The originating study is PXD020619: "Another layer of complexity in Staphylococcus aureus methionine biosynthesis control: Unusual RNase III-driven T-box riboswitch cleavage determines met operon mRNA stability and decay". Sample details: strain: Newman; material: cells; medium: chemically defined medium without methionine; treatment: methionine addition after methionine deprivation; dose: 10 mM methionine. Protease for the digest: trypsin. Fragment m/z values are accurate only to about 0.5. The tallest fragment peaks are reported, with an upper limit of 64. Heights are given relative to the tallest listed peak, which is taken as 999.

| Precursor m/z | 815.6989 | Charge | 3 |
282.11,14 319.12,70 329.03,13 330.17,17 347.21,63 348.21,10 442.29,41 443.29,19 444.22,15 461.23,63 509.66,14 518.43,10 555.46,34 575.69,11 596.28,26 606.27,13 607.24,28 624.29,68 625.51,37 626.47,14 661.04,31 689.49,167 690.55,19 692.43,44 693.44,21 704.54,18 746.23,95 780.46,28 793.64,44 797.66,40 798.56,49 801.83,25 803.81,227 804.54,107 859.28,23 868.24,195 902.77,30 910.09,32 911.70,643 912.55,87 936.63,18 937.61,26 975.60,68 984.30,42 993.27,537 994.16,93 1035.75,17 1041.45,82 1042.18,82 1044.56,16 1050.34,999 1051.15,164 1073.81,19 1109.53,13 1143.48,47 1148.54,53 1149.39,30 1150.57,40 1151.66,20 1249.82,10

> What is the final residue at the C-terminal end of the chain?
The residue is arginine (R).

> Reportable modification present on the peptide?
Yes (carbamidomethylation on C1, carbamidomethylation on C18 and a heavy SILAC label on R20).

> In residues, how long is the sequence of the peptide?
It has 20 residues.

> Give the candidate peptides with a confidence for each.
- C[Carbamidomethyl]WNYSEDLGAVDELTHLC[Carbamidomethyl]PR[Label:13C(6)15N(4)] (0.99)

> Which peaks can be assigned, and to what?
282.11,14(none) 319.12,70(a2+) 329.03,13(none) 330.17,17(none) 347.21,63(b2+) 348.21,10(none) 442.29,41(y3+) 443.29,19(none) 444.22,15(none) 461.23,63(b3+) 509.66,14(none) 518.43,10(none) 555.46,34(y4+) 575.69,11(none) 596.28,26(a4+) 606.27,13(none) 607.24,28(b4-NH3+) 624.29,68(b4+) 625.51,37(none) 626.47,14(none) 661.04,31(y11++) 689.49,167(y12++) 690.55,19(none) 692.43,44(y5+) 693.44,21(y5+ isotope) 704.54,18(none) 746.23,95(y13++) 780.46,28(none) 793.64,44(none) 797.66,40(none) 798.56,49(none) 801.83,25(none) 803.81,227(y14++) 804.54,107(none) 859.28,23(none) 868.24,195(y15++) 902.77,30(none) 910.09,32(none) 911.70,643(y16++) 912.55,87(none) 936.63,18(none) 937.61,26(none) 975.60,68(none) 984.30,42(none) 993.27,537(y17++) 994.16,93(none) 1035.75,17(none) 1041.45,82(y18-NH3++ or y18-H2O++) 1042.18,82(none) 1044.56,16(none) 1050.34,999(y18++) 1051.15,164(none) 1073.81,19(none) 1109.53,13(none) 1143.48,47(none) 1148.54,53(none) 1149.39,30(none) 1150.57,40(y9+) 1151.66,20(y9+ isotope) 1249.82,10(none)

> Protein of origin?
Isoleucine--tRNA ligase (ileS, A6QG93), residues 889 to 908.

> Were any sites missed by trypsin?
No.

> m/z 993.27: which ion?
The ion y17++ gives the peak at m/z 993.27; it corresponds to the last 17 residues (YSEDLGAVDELTHLCPR), charge 2+.